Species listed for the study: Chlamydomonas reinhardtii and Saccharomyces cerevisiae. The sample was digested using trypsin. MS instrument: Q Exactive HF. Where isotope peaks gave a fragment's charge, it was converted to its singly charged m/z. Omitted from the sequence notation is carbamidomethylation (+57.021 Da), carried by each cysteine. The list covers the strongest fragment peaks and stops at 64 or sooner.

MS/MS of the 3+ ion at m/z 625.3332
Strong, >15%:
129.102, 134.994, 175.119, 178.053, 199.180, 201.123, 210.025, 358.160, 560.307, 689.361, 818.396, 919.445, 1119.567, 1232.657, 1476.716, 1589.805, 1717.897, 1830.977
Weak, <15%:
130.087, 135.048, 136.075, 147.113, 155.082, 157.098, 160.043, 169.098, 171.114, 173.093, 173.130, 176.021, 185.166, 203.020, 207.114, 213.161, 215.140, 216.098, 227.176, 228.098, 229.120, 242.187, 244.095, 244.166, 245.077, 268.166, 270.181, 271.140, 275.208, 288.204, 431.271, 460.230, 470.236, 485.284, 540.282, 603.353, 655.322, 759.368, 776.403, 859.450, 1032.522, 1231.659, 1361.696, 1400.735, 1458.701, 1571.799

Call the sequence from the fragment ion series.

Converting the precursor at m/z 625.3332 (3+) to neutral mass gives 1872.978 Da.

Here is the y series, read from the C-terminus and starting from water plus a proton (19.018):
y1 175.119: +156.101 = R
y3 431.271: +256.152 = a gap that could be K + Q
y4 560.307: +129.036 = E
y5 689.361: +129.054 = E
y6 818.396: +129.035 = E
y7 919.445: +101.049 = T
y8 1032.522: +113.077 = L/I
y9 1119.567: +87.045 = S
y10 1232.657: +113.090 = L/I
y11 1361.696: +129.039 = E
y12 1476.716: +115.020 = D
y13 1589.805: +113.089 = L/I
y14 1717.897: +128.092 = K
Mass difference, last y ion to MH+: 156.09 = a gap that could be R, or G + V

The b-ion series, read from the N-terminus, with a start of 1.007 (one proton):
b? 157.098: +156.091 = a gap that could be R, or G + V
b? 1571.799: +1414.701 = a gap, left open
From the last b ion to the whole peptide (MH+, less water): 284.18 = a gap that could be Q + R

Joining the ladders at b 1571.799 and y 431.271: 128.08 = K
Joining the ladders at b 1571.799 and y 175.119: 128.07 = Q

That gives [gap 156.091]KLDELSLTEEEKQR; these steps do not settle the rest. Any L could be I.

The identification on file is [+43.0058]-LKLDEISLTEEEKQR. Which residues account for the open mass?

- [+43.0058]-L: calculated 156.090, observed 156.091
The whole peptide comes to 1872.979 Da, against 1872.978 measured.

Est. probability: 0.90
Labelled peaks: 129.102: a1; 157.098: b1; 173.130: int. IS-CO; 175.119: y1; 201.123: int. IS; 215.140: int. LT; 229.120: int. LD; 242.187: int. KL; 245.077: int. DE; 268.166: b2-NH3; 358.160: int. LDE; 431.271: y3; 460.230: y7(2+); 560.307: y4; 689.361: y5; 818.396: y6; 859.450: y14(2+); 919.445: y7; 1032.522: y8; 1119.567: y9; 1232.657: y10; 1361.696: y11; 1458.701: y12-H2O; 1476.716: y12; 1571.799: b13; 1589.805: y13; 1717.897: y14